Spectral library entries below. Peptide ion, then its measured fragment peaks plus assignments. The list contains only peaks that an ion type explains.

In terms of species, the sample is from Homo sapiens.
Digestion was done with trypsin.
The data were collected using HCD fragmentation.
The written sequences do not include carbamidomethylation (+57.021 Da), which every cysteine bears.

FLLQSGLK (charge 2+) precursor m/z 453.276
[
mass:645.39; h:100; id:y6
mass:120.08; h:99; id:Imm-F
mass:233.16; h:96; id:a2
mass:404.25; h:29; id:y4
mass:261.16; h:20; id:b2
mass:758.48; h:16; id:y7
mass:515.28; h:16; id:y5-NH3
mass:532.31; h:11; id:y5
mass:514.30; h:10; id:y5-H2O
mass:242.15; h:7; id:internal-LQ
mass:129.10; h:7; id:y1-H2O
mass:147.11; h:7; id:y1
mass:317.22; h:6; id:y3
mass:258.14; h:5; id:y5-NH3²⁺
mass:371.23; h:5; id:y7-NH3²⁺
mass:386.20; h:5; id:internal-LQSG
mass:130.09; h:3; id:y1-NH3
mass:627.38; h:3; id:y6-H2O
mass:260.20; h:3; id:y2
]
Conf.: almost certain

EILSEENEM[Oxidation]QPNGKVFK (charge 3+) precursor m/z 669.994
[
mass:215.14; h:100; id:a2
mass:789.46; h:58; id:y7
mass:197.13; h:38; id:y3²⁺
mass:294.18; h:38; id:y2
mass:129.10; h:29; id:y1-H2O
mass:243.13; h:29; id:b2
mass:147.11; h:24; id:y1
mass:397.22; h:19; id:internal-PNGK
mass:217.08; h:16; id:internal-SE
mass:393.25; h:16; id:y3
mass:826.88; h:14; id:y14²⁺
mass:883.42; h:14; id:y15²⁺
mass:900.50; h:13; id:y8-NH3
mass:173.13; h:13; id:internal-LS-CO
mass:189.09; h:13; id:internal-SE-CO
mass:496.29; h:12; id:internal-PNGKV
mass:201.12; h:12; id:internal-LS
mass:120.08; h:11; id:Imm-F
mass:578.37; h:11; id:y5
mass:226.08; h:9; id:internal-EN-H2O
mass:225.12; h:9; id:b2-H2O
mass:130.09; h:9; id:y1-NH3
mass:338.21; h:8; id:b3-H2O
mass:244.09; h:8; id:internal-EN
mass:1064.56; h:8; id:y9
mass:772.44; h:7; id:y7-NH3
mass:183.11; h:7; id:internal-LS-H2O
mass:346.12; h:7; id:internal-SEE
]
Conf.: almost certain

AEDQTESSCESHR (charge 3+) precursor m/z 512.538
[
mass:173.09; h:100; id:a2
mass:862.35; h:65; id:y7
mass:201.09; h:53; id:b2
mass:102.06; h:46; id:Imm-E
mass:775.31; h:40; id:y6
mass:244.09; h:40; id:internal-DQ
mass:175.12; h:31; id:y1
mass:991.39; h:31; id:y8
mass:399.21; h:30; id:y3
mass:1092.44; h:30; id:y9
mass:688.28; h:28; id:y5
mass:528.25; h:25; id:y4
mass:602.24; h:25; id:y10-NH3²⁺
mass:431.68; h:16; id:y7²⁺
mass:203.10; h:14; id:internal-TE-CO
mass:546.72; h:14; id:y9²⁺
mass:487.19; h:13; id:y8-H2O²⁺
mass:327.13; h:12; id:internal-DQT-H2O
mass:668.27; h:11; id:y11²⁺
mass:388.16; h:10; id:y6²⁺
mass:312.18; h:10; id:y2
mass:231.10; h:10; id:internal-TE
mass:316.11; h:10; id:b3
mass:345.14; h:9; id:internal-DQT
mass:537.72; h:9; id:y9-H2O²⁺
mass:110.07; h:7; id:Imm-H
mass:844.34; h:7; id:y7-H2O
mass:101.07; h:7; id:Imm-Q
]
Conf.: almost certain